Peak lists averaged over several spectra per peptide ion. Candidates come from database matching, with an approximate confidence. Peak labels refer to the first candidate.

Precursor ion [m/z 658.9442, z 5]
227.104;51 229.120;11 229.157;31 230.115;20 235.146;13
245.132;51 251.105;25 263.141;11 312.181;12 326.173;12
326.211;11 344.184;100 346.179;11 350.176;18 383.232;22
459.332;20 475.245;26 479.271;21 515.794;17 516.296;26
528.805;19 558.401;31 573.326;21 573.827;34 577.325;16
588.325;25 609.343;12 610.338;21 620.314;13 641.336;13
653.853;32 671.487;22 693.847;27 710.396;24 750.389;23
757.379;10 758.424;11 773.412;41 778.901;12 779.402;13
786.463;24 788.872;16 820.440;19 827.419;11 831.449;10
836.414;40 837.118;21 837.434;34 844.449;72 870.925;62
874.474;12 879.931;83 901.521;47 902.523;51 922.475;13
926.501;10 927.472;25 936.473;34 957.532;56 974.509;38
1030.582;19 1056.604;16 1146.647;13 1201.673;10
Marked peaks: y2 +HR (312.181), y3 +Y (475.245), y4 +L (588.325), y6 +NA (773.412), y7 +A (844.449), y8 +I (957.532), y8^2 (479.271), y9 +V (1056.604), y9^2 (528.805), y10^2 +Y (610.338), y11^2 +S (653.853), y12^2 +L (710.396), b11^2 (620.314), b12^2 +F (693.847), b13^2 +L (750.389), b14^2 +G (778.901), b15^2 +D (836.414), b16^2 +S (879.931), b17^2 +I (936.473), y7-NH3 (827.419), y13-NH3^2 (758.424), b16-H2O^2 (870.925), b17-H2O^2 (927.472), int(YV-CO) (235.146), int(SY) (251.105), int(YV) (263.141), int(SYV) (350.176), b14^2 isotope (779.402)
Peptide matches:
1. SASSKHNERLEFLGDSILSYVIANALYHR - 0.99
Modified residues: none | Molecular formula: C146H228N42O45 | Backbone bonds with an ion: 16 of 28 | Species: Escherichia coli | Order not fixed by the main ion series: S1-E11, N24-A25, H28-R29

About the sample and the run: The biological material was derived from Escherichia coli. Dissociation method: HCD.